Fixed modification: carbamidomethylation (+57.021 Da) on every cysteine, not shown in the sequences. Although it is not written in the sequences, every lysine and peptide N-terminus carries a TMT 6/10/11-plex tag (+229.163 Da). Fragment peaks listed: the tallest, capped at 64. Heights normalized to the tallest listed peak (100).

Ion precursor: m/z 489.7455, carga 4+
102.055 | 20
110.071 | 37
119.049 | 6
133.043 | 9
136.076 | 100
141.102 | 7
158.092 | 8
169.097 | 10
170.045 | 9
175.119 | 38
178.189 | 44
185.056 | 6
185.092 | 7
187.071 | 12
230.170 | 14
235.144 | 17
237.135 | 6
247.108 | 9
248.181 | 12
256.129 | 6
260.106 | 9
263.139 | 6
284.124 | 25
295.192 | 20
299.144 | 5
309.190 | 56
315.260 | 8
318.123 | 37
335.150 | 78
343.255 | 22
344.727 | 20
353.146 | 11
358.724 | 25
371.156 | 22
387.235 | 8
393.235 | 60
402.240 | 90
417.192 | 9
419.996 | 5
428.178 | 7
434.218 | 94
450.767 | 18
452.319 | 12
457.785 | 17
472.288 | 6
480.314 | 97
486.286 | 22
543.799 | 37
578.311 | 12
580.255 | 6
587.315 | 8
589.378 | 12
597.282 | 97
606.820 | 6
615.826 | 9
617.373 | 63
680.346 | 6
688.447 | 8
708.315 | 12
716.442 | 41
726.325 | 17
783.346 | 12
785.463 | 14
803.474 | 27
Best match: LHHVSPADSGEYVCR (99%)
Explained intensity: 89%
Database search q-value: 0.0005
Species: Homo sapiens
Fragment matches:
136.076,immonium Y
597.282,y4
480.314,b2
434.218,y3
402.240,b5²⁺
335.150,y2
617.373,b3
393.235,b5-H2O²⁺
309.190,b3²⁺
716.442,b4
175.119,y1
318.123,y2-NH3
110.071,immonium H
543.799,b8²⁺
803.474,b5
358.724,b4²⁺
284.124,internal PAD
343.255,b1
371.156,internal SPAD
486.286,b7²⁺
102.055,immonium E
450.767,b6²⁺
235.144,internal YV-CO
726.325,y5
785.463,b5-H2O
230.170,whole tag
187.071,internal AD
452.319,a2
708.315,y5-H2O
783.346,y6
589.378,a3
578.311,b9-H2O²⁺
169.097,internal PA
615.826,b10²⁺
133.043,immonium C(cam)
260.106,internal VC
417.192,y3-NH3
688.447,a4
315.260,a1
158.092,y1-NH3
587.315,b9²⁺
428.178,internal PADSG
141.102,internal PA-CO
185.092,internal SP
256.129,internal SPA
263.139,internal YV
680.346,b11²⁺
606.820,b10-H2O²⁺
580.255,y4-NH3
237.135,internal HV
299.144,y4²⁺

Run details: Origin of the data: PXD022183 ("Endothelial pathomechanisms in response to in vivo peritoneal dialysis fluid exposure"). Sample source (organism): Homo sapiens. Digest: trypsin. Measured on Q Exactive (HCD).